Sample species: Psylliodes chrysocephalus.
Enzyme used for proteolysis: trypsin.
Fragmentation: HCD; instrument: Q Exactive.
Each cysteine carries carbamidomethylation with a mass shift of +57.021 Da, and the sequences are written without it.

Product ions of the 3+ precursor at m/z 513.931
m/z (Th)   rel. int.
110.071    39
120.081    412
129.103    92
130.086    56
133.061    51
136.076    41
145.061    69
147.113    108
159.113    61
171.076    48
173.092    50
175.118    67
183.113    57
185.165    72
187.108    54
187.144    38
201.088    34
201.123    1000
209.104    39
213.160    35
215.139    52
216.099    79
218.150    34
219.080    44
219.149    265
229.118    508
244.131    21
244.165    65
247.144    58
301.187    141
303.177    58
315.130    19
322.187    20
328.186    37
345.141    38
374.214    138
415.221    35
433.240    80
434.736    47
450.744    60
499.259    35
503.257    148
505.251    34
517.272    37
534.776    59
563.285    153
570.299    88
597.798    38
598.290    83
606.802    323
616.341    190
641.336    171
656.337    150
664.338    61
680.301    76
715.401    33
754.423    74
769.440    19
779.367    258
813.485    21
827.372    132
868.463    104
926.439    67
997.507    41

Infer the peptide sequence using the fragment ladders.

Converting the precursor at m/z 513.931 (3+) to neutral mass gives 1538.771 Da.

y series, C-terminal end first, starting from the mass of water plus a proton (19.018):
y1 147.113: +128.095 = K
y2 218.150: +71.037 = A
y4 433.240: +215.090 = possibly N + T, or Q + S
y5 570.299: +137.059 = H
y6 641.336: +71.037 = A
y7 754.423: +113.087 = L/I
y8 868.463: +114.040 = N
y9 997.507: +129.044 = E
Step from the final y ion to the whole peptide (MH+): 542.27 = residues not identified by this step

b ions in order from the N-terminus, measured from a proton (1.007):
b2 229.118: +228.111 = possibly D + L/I, or E + V, or M + P
b3 328.186: +99.068 = V
b4 415.221: +87.035 = S

Given the precursor mass, the b ion at 415.221 and the y ion at 997.507 break bonds that are 128.06 apart: possibly Q, or A + G

These singly charged ions give only part of the sequence: [228.111 Da]VS[128.06 Da]ENLAH[215.090 Da]AK. I and L are not distinguished.

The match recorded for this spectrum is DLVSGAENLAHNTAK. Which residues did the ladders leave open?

Gap 228.111 -> DL (228.111)
Gap 128.06 -> GA (128.059)
Gap 215.090 -> NT (215.091)
Its calculated mass is 1538.769 Da, and the precursor gives 1538.771.

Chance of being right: 99%
Ions assigned: [(147.113, "y(1)"), (218.150, "y(2)"), (433.240, "y(4)"), (570.299, "y(5)"), (641.336, "y(6)"), (754.423, "y(7)"), (868.463, "y(8)"), (434.736, "y(8) 2+"), (997.507, "y(9)"), (499.259, "y(9) 2+"), (534.776, "y(10) 2+"), (563.285, "y(11) 2+"), (606.802, "y(12) 2+"), (656.337, "y(13) 2+"), (229.118, "b(2)"), (328.186, "b(3)"), (415.221, "b(4)"), (129.103, "y(1)-H2O"), (130.086, "y(1)-NH3"), (301.187, "y(3)-H2O"), (597.798, "y(12)-H2O 2+"), (598.290, "y(12)-NH3 2+"), (201.123, "a(2)"), (145.061, "internal SG"), (159.113, "internal VS-CO"), (173.092, "internal TA"), (185.165, "internal LV-CO"), (187.108, "internal VS"), (201.088, "internal AE"), (209.104, "internal AH"), (213.160, "internal LV"), (216.099, "internal NT"), (244.131, "internal VSG"), (315.130, "internal AEN"), (322.187, "internal LAH"), (345.141, "internal SGAE"), (110.071, "H immonium")]